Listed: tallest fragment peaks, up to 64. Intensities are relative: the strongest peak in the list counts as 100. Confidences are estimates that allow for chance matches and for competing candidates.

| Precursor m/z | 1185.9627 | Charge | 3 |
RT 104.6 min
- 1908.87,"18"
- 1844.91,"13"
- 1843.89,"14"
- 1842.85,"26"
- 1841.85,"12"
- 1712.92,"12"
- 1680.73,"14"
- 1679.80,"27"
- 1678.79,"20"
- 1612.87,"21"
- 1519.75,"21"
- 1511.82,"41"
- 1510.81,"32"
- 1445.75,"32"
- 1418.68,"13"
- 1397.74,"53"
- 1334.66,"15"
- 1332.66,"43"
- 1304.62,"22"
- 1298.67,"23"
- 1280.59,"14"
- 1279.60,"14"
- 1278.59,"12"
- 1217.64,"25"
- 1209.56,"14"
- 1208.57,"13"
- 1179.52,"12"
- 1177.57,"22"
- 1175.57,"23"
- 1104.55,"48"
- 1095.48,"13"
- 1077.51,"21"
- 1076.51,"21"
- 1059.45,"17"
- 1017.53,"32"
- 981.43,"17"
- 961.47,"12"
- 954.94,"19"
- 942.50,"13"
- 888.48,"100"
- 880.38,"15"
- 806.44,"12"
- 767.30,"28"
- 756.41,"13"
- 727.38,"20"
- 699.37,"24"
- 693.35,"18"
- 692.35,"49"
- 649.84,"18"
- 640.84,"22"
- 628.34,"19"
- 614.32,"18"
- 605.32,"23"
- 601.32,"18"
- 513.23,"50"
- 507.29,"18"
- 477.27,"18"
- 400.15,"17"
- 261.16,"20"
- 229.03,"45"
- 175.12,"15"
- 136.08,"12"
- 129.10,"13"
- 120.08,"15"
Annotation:
477.27: y(4)
605.32: y(5)
692.35: y(6)
888.48: y(8)
1017.53: y(9)
1104.55: y(10)
1217.64: y(11)
1332.66: y(12)
1445.75: y(13)
628.34: b(6)
614.32: b(12)^2+
1298.67: b(13)
649.84: b(13)^2+
1397.74: b(14)
699.37: b(14)^2+
1510.81: b(15)
806.44: b(16)^2+
1712.92: b(17)
129.10: y(1)-H2O
640.84: b(13)-H2O^2+
1511.82: b(15) isotope
Peptide matches:
#1 SEAIARPVTSNTAVLTTGLDLLDLSEPVSQTQTK | fairly high
Molecular formula: C152H259N41O56
Bonds covered: 16 of 33
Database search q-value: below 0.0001
Organism: Homo sapiens
Order taken from the database: S1-R6, P7-T12, G18-L21, P27-V28, T31-K34

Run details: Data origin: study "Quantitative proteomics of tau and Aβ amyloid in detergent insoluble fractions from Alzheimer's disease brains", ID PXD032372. Sample: Homo sapiens. The sample: material: frontal cortex; clinical group: Alzheimer's disease. The peptides come from proteins digested with trypsin. Peptides were fragmented with HCD and the spectra were recorded on Orbitrap Eclipse.